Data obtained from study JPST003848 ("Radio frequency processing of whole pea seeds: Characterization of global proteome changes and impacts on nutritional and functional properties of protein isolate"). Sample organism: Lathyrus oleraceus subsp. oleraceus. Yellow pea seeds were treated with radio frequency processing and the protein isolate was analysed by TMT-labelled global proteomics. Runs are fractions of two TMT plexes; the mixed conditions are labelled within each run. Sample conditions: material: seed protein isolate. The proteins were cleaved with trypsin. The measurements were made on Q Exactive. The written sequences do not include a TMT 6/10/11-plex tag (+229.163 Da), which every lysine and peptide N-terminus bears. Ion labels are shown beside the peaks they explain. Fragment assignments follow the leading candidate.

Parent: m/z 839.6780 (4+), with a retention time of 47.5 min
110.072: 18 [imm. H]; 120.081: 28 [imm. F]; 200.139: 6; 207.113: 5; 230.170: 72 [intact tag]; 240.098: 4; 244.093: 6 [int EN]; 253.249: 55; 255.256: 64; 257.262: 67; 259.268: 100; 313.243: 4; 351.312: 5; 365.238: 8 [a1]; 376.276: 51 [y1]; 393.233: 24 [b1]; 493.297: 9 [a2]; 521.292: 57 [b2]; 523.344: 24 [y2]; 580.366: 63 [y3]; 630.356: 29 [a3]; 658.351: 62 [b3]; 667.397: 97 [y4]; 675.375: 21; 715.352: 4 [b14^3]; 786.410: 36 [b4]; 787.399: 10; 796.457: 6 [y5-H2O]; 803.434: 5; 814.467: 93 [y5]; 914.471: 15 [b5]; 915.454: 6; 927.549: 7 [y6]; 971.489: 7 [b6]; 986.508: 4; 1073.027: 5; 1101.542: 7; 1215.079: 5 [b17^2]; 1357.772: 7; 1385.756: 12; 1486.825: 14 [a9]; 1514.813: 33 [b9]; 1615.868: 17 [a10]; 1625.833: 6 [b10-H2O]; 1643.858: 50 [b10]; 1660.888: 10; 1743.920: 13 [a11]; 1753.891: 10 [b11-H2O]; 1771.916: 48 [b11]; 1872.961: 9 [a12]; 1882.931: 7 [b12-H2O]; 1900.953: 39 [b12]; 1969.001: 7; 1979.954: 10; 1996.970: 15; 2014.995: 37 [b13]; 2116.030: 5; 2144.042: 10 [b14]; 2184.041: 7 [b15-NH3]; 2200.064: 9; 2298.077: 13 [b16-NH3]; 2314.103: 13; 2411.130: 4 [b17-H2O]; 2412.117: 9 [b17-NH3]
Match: YQHQQGGKQ(deam)EQENEGNNIFSGFK
Confidence in the match: moderate
Competing matches: YQHQQGGKQEQEN(deam)EGNNIFSGFK (very low); YQHQQGGKQEQENEGNN(deam)IFSGFK (very low); YQHQQ(deam)GGKQEQENEGNNIFSGFK (very low)
Localization is not certain.